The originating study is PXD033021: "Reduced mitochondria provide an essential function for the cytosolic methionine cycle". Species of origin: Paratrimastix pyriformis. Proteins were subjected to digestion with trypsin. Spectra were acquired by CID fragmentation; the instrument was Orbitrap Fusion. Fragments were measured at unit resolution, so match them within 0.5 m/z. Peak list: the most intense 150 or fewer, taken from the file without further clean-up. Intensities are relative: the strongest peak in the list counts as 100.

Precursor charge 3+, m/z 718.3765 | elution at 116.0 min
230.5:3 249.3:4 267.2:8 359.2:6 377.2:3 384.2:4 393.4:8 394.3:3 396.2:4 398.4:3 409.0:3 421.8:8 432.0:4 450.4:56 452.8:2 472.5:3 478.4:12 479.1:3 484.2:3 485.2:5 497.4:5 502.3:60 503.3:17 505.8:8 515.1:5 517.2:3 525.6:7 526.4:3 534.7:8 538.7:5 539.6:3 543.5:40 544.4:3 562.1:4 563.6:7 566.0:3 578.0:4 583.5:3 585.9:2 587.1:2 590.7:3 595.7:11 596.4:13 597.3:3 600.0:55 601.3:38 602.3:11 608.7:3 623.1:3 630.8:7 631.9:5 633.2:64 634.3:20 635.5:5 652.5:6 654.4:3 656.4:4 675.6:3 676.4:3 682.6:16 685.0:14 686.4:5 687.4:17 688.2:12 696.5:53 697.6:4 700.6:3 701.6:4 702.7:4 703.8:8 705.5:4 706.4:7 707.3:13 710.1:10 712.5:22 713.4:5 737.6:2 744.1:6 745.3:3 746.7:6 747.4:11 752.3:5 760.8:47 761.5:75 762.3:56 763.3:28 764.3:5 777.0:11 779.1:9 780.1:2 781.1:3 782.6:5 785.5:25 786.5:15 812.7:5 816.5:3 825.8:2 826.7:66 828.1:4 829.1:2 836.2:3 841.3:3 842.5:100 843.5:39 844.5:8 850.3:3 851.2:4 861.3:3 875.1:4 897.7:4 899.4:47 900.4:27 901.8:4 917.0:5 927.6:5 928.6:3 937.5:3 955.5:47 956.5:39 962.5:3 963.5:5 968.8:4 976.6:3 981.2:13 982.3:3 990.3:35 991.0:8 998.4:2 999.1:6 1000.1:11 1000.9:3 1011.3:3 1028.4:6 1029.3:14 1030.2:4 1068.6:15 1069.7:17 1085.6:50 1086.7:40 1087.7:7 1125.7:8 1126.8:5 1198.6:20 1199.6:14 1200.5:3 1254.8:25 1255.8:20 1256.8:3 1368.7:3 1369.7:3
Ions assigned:
842.5 b6
826.7 b13^2
633.2 y5
502.3 y4
450.4 y7^2
762.3 y6
600.0 y10^2
696.5 b11^2
1085.6 y9
955.5 b7
760.8 b12^2
899.4 y7
543.5 y9^2
1086.7 y9 iso1
843.5 b6 iso1
601.3 b3
990.3 b16^2
763.3 y6 iso1
900.4 y7 iso1
785.5 b5
1254.8 b10
712.5 precursor-H2O^3
1255.8 b10 iso1
1198.6 y10
634.3 y5 iso1
503.3 y4 iso1
687.4 b11-H2O^2
786.5 b5 iso1
1068.6 b8
1199.6 y10 iso1
685.0 y12^2
981.2 b16-H2O^2
478.4 b7^2
602.3 b3 iso1
777.0 y14^2
1125.7 b9
421.8 b6^2
359.2 b1
1028.4 y8
1126.8 b9 iso1
937.5 b7-H2O
1368.7 y12
Peptide: [TMT6plex]-ELELAGILGEHEMPTER
Certainty: 99%
PTMs: a TMT 6/10/11-plex tag on the N-terminus
Precursor mass error: +1.8 ppm
Protein: Coatomer subunit delta (CopD) (PAPYR_8079, A0ABQ8UIF6)
Location: 346-362
Protein's organism: Paratrimastix pyriformis
Residues the ladder does not order: L2-E3, L4-A5, P14-E16